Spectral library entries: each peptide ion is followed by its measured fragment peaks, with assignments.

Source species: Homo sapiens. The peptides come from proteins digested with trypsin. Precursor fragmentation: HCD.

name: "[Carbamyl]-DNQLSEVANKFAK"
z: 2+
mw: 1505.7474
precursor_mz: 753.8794
mass: [110.072, 120.081, 129.102, 130.086, 132.077, 136.076, 147.113, 159.040, 159.113, 175.119, 187.107, 201.123, 218.150, 226.081, 230.078, 243.108, 258.144, 273.082, 290.109, 323.099, 341.109, 358.135, 365.217, 366.104, 383.131, 384.115, 401.141, 514.225, 607.359, 646.351, 659.349, 678.394, 704.367, 759.443, 776.392, 777.467, 993.533, 1007.557, 1106.620, 1136.598]
rel: [37, 36, 100, 28, 19, 46, 52, 32, 51, 36, 47, 24, 23, 19, 18, 53, 51, 45, 51, 35, 28, 19, 27, 31, 19, 23, 55, 29, 19, 30, 20, 36, 21, 19, 19, 28, 91, 20, 28, 25]
label: [null, "imm F", "y(1)-H2O", "y(1)-NH3", null, null, "y(1)", "b(1)", null, null, null, "y(2)-NH3", "y(2)", null, null, "int. NQ", null, "b(2)", null, null, null, null, "y(3)", null, "b(3)-H2O", "b(3)-NH3", "b(3)", "b(4)", "y(5)", null, null, "y(6)", null, null, null, "y(7)", "y(9)", null, "y(10)", null]
Conf.: 0.99

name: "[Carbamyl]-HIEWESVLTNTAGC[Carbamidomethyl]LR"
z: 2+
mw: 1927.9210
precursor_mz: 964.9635
mass: [181.072, 223.155, 251.149, 294.155, 362.181, 378.176, 380.192, 406.171, 423.197, 505.254, 576.291, 592.249, 609.275, 677.336, 695.312, 721.292, 738.318, 790.313, 791.384, 807.340, 808.327, 831.415, 879.941, 889.380, 892.428, 906.407, 924.604, 926.570, 934.454, 943.462, 947.484, 956.453, 1005.511, 1104.581, 1191.611, 1320.655, 1388.683, 1506.733, 1635.778, 1748.861]
rel: [66, 22, 31, 55, 13, 13, 17, 48, 65, 18, 14, 16, 21, 15, 17, 24, 31, 13, 32, 16, 13, 18, 61, 16, 71, 28, 13, 12, 14, 88, 13, 24, 100, 32, 82, 64, 12, 67, 68, 32]
label: ["b(1)", null, null, "b(2)", null, null, null, null, "b(3)", "y(4)", "y(5)", null, "b(4)", "y(6)", null, null, "b(5)", null, "y(7)", "b(6)-H2O", null, null, null, null, "y(8)", "b(7)-H2O", null, null, null, null, null, "precursor-NH3++", "y(9)", "y(10)", "y(11)", "y(12)", null, "y(13)", "y(14)", "y(15)"]
Conf.: 0.99